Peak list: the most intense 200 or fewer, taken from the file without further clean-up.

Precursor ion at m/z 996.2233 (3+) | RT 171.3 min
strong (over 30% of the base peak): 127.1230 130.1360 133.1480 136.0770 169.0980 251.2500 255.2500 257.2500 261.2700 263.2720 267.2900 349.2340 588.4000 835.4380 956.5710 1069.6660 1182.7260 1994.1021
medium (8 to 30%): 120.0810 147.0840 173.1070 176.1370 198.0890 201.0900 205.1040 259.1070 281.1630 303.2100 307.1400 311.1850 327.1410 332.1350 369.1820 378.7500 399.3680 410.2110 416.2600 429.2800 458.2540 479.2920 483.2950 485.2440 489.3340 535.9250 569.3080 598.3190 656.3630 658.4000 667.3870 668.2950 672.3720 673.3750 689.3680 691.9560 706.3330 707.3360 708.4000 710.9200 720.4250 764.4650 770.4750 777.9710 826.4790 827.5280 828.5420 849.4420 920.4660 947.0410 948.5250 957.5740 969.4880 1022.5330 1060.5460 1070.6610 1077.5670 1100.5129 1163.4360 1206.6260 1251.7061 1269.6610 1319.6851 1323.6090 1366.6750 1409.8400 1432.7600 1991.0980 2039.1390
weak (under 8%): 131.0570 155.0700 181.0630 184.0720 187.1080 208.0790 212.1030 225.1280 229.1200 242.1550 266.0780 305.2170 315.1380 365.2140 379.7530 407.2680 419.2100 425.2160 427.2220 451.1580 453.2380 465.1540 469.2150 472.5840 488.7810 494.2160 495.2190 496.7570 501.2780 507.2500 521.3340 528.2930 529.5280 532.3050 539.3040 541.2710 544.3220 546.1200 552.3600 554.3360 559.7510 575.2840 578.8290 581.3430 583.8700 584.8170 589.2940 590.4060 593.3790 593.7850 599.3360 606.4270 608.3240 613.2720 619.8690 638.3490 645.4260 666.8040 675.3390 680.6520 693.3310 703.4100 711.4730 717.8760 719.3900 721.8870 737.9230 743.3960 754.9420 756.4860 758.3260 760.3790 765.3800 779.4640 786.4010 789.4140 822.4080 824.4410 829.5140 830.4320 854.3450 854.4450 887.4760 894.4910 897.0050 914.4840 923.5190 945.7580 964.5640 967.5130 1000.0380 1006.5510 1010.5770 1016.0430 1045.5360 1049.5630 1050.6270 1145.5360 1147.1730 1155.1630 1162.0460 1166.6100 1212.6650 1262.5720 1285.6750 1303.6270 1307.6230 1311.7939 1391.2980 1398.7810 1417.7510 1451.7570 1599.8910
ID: (tmtpro)-ALVPAAELLESGVINQELYQQLQR
Assignment confidence: 0.99
Elemental formula: C127[13C]7H221N33[15N]2O41 | Calculated monoisotopic mass: 2985.6460 Da | Matched intensity: 30% | Bond coverage: 16 of 23 | Stretches of unproven order: A1-L2, P4-A5, S11-V13, N15-Q16, L22-R24
What each peak is:
* 127.1230 = tag reporter
* 130.1360 = tag reporter
* 133.1480 = tag reporter
* 136.0770 = immonium Y
* 416.2600 = y3
* 489.3340 = b2
* 544.3220 = y4
* 588.4000 = b3
* 672.3720 = y5
* 673.3750 = y5 isotope
* 756.4860 = b5
* 786.4010 = y13-NH3++
* 827.5280 = b6
* 835.4380 = y6
* 948.5250 = y7
* 956.5710 = b7
* 957.5740 = b7 isotope
* 1016.0430 = y17++
* 1060.5460 = y8-NH3
* 1069.6660 = b8
* 1070.6610 = b8 isotope
* 1077.5670 = y8
* 1182.7260 = b9
* 1311.7939 = b10
* 1319.6851 = y10
* 1432.7600 = y11
* 2039.1390 = b17

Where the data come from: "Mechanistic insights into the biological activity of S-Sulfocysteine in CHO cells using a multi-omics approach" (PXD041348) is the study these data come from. The biological source of the sample is Cricetulus griseus. The sample: run type: fraction series; strain: CHO-K1 GS; material: cells; extract: tryptic peptides, high pH reversed-phase fraction; fraction: fraction 3. Enzyme used for proteolysis: trypsin. Measured on timsTOF Pro.